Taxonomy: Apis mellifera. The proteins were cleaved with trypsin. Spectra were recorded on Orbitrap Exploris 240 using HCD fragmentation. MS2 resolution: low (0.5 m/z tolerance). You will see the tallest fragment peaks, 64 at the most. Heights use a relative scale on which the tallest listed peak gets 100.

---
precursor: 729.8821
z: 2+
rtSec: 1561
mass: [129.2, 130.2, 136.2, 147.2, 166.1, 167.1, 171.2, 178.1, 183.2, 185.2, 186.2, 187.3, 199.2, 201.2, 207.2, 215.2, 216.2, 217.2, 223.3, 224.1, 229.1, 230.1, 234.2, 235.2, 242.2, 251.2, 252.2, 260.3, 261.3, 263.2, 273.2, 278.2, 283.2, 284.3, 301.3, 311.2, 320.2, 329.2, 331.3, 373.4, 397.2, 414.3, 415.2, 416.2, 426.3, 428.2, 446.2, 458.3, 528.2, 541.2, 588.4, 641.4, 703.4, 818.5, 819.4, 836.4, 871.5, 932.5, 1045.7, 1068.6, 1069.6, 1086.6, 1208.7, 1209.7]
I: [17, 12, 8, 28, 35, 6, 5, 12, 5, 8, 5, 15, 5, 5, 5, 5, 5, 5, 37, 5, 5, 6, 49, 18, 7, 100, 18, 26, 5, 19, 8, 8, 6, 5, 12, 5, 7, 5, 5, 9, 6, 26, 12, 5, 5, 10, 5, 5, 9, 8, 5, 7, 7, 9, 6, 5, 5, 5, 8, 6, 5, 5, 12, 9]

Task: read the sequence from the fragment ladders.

Since the precursor at m/z 729.8821 has charge 2+, its neutral mass is 1457.750 Da.

y series, read from the C-terminus, starting from water plus a proton (19.018):
y1 147.2: +128.2 = K/Q
y2 260.3: +113.1 = L/I
y3 373.4: +113.1 = L/I
y5 588.4: +215.0 = a gap that may be K/Q + S, or N + T (this step gives no order)
y6 703.4: +115.0 = D
y7 818.5: +115.1 = D
y9 1045.7: +227.2 = a gap that may be A + R, or K/Q + V, or L/I + N (this step gives no order)
y10 1208.7: +163.0 = Y
Whole peptide (MH+) minus the last y ion: 250.1 = a gap that may be C + F, or C + M(+15.99), or H + L/I, or S + Y (this step gives no order)

b ladder from the N-terminus, baseline proton = 1.007:
b2 251.2: +250.2 = a gap that may be C + F, or C + M(+15.99), or H + L/I, or S + Y (this step gives no order)
b3 414.3: +163.1 = Y
b4 528.2: +113.9 = N
b5 641.4: +113.2 = L/I
b7 871.5: +230.1 = a gap that may be D + D, or E + T, or M + V (this step gives no order)
b9 1086.6: +215.1 = a gap that may be K/Q + S, or N + T (this step gives no order)
End of the b ladder to MH+ - H2O: 354.1 = a stretch that the mass alone does not identify

Partial sequence: <250.2>YNLDD<215.1>LL(K/Q). Read L as L or I.

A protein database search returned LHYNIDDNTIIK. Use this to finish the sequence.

250.2 Da is LH, whose residues add up to 250.143.
215.1 Da is NT, whose residues add up to 215.091.
Calculated mass 1457.751 Da; observed 1457.750 Da.

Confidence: near certain, 99%
Fragment ions:
147.2 → y1
260.3 → y2
373.4 → y3
588.4 → y5
703.4 → y6
818.5 → y7
1045.7 → y9
1208.7 → y10
251.2 → b2
414.3 → b3
528.2 → b4
641.4 → b5
871.5 → b7
1086.6 → b9
129.2 → y1-18
242.2 → y2-18
234.2 → b2-17
397.2 → b3-17
1068.6 → b9-18
223.3 → a2
136.2 → Imm-Y
819.4 → y7 M+1
1209.7 → y10 M+1